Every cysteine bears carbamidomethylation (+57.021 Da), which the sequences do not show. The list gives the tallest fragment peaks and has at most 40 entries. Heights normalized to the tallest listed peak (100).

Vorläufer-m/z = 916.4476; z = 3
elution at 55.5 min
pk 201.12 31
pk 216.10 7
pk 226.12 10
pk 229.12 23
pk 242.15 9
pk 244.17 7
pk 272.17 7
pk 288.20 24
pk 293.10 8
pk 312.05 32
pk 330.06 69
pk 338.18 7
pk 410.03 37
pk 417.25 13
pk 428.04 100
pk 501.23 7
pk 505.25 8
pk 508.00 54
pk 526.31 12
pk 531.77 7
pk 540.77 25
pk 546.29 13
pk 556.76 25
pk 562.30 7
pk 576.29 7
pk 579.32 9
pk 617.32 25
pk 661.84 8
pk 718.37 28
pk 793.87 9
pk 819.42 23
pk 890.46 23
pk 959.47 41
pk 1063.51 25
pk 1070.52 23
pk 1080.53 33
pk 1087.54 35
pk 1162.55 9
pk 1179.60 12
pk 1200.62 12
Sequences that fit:
* QLTHVLSDDAVAAQLQS[Phospho]ATTAEELR | almost certain
Elemental formula: C112H188N33O45P
Precursor error: +1.3 ppm
Bond coverage: 12 of 24
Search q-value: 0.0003
Precursor neutral mass: 2746.321 Da
Interpreted peaks:
pk 201.12 31 (internal LS)
pk 216.10 7 (?)
pk 226.12 10 (?)
pk 229.12 23 (?)
pk 242.15 9 (b_2+)
pk 244.17 7 (?)
pk 272.17 7 (?)
pk 288.20 24 (y_2+)
pk 293.10 8 (?)
pk 312.05 32 (?)
pk 330.06 69 (?)
pk 338.18 7 (internal THV)
pk 410.03 37 (?)
pk 417.25 13 (y_3+)
pk 428.04 100 (?)
pk 501.23 7 (?)
pk 505.25 8 (b_9++)
pk 508.00 54 (?)
pk 526.31 12 (?)
pk 531.77 7 (b_10-H2O++)
pk 540.77 25 (b_10++)
pk 546.29 13 (y_4+)
pk 556.76 25 (?)
pk 562.30 7 (b_5-NH3+)
pk 576.29 7 (?)
pk 579.32 9 (b_5+)
pk 617.32 25 (y_5+)
pk 661.84 8 (?)
pk 718.37 28 (y_6+)
pk 793.87 9 (?)
pk 819.42 23 (y_7+)
pk 890.46 23 (y_8+)
pk 959.47 41 (y_9-H3PO4+)
pk 1063.51 25 (b_10-NH3+)
pk 1070.52 23 (?)
pk 1080.53 33 (b_10+)
pk 1087.54 35 (y_10-H3PO4+)
pk 1162.55 9 (?)
pk 1179.60 12 (b_11+)
pk 1200.62 12 (y_11-H3PO4+)

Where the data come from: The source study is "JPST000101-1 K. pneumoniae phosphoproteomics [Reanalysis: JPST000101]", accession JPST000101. Organism of origin: Klebsiella pneumoniae. Experimental condition: extract: phosphopeptide enrichment. Proteolysis: trypsin. Mass spectrometer: TripleTOF 5600.